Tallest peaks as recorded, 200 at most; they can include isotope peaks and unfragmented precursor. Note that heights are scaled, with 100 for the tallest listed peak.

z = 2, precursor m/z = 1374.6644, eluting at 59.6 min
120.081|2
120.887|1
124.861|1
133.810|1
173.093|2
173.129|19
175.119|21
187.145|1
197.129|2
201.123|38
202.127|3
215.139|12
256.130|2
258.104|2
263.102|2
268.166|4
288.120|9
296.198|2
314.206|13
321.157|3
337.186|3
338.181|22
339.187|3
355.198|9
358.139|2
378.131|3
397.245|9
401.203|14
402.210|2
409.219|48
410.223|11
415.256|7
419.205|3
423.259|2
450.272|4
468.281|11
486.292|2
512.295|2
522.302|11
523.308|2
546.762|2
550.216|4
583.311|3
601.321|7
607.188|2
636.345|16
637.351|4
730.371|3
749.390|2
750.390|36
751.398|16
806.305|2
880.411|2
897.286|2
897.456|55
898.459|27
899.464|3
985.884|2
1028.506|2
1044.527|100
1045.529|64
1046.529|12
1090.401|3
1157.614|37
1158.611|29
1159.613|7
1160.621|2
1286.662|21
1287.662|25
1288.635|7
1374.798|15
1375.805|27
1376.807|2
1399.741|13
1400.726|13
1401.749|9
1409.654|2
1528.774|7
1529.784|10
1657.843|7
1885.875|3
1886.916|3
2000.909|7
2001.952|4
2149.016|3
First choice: TVITADFDNDQELEIFFNNIAYR - 0.99
Calculated mass: 2747.3079 Da; Precursor mass error: +2.3 ppm; Explained intensity: 83%; Bond coverage: 17 of 22; From protein: Cartilage acidic protein 1 (CRTAC1, Q9NQ79); Position in protein: 347-369; Taxon: Homo sapiens; Observed mass: 2747.314 Da; Residues whose order the peaks leave open: T1-V2, F7-Q11
Fragment ions: 1044.527 -> y8, 1045.529 -> y8 13C, 897.456 -> y7, 409.219 -> y3, 201.123 -> b2, 1157.614 -> y9, 750.390 -> y6, 1158.611 -> y9 13C, 898.459 -> y7 13C, 1287.662 -> y10 13C, 338.181 -> y2, 1286.662 -> y10, 175.119 -> y1, 173.129 -> a2, 636.345 -> y5, 751.398 -> y6 13C, 401.203 -> internal ITAD, 314.206 -> b3, 1399.741 -> y11, 1046.529 -> y8 13C2, 215.139 -> internal IT, 468.281 -> b5-H2O, 410.223 -> y3 13C, 522.302 -> y4, 1529.784 -> y12 13C, 288.120 -> internal TAD, 397.245 -> b4-H2O, 1159.613 -> y9 13C2, 415.256 -> b4, 1528.774 -> y12, 601.321 -> b6, 637.351 -> y5 13C, 339.187 -> y2 13C, 899.464 -> y7 13C2, 583.311 -> b6-H2O, 730.371 -> b7-H2O, 321.157 -> y2-NH3, 378.131 -> internal DFD, 202.127 -> b2 13C, 120.081 -> F immonium, 523.308 -> y4 13C, 1160.621 -> y9 13C3, 296.198 -> b3-H2O, 263.102 -> internal DF, 486.292 -> b5, 358.139 -> internal NDQ, 197.129 -> internal IT-H2O, 173.093 -> internal TA, 187.145 -> internal IT-CO

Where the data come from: Derived from Homo sapiens. The proteins were cleaved with trypsin. Fragmentation | HCD.